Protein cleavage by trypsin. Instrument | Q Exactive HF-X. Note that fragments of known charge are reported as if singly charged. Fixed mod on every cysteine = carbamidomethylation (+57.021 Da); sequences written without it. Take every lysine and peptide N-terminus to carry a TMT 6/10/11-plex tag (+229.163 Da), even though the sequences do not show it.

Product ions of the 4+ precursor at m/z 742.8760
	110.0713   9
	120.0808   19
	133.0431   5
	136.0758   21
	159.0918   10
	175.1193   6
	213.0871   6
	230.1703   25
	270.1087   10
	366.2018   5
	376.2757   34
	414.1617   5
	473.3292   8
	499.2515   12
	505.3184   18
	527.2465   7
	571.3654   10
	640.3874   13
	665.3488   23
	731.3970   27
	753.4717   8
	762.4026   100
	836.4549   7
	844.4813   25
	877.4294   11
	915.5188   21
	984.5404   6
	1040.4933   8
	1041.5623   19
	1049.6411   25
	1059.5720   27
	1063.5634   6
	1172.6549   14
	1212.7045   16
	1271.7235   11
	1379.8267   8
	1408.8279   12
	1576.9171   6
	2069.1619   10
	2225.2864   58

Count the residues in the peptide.
23 residues in total.

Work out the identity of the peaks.
C(cam) immonium at 133.0431, Y immonium at 136.0758, internal PD at 213.0871, cleaved tag at 230.1703, internal PDG at 270.1087, y1 at 376.2757, internal PDGSG at 414.1617, y2 at 505.3184, internal PDGSGI at 527.2465, b3 at 571.3654, y3 at 665.3488, b4 at 731.3970, y4 at 762.4026, b5 at 844.4813, y5 at 877.4294, b6 at 915.5188, b7-18 at 984.5404, y6 at 1040.4933, b8-18 at 1041.5623, b8 at 1059.5720, b9 at 1172.6549, b10 at 1271.7235

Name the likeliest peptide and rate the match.
VLECLASGIVMPDGSGIYDPCEK
How sure: 99%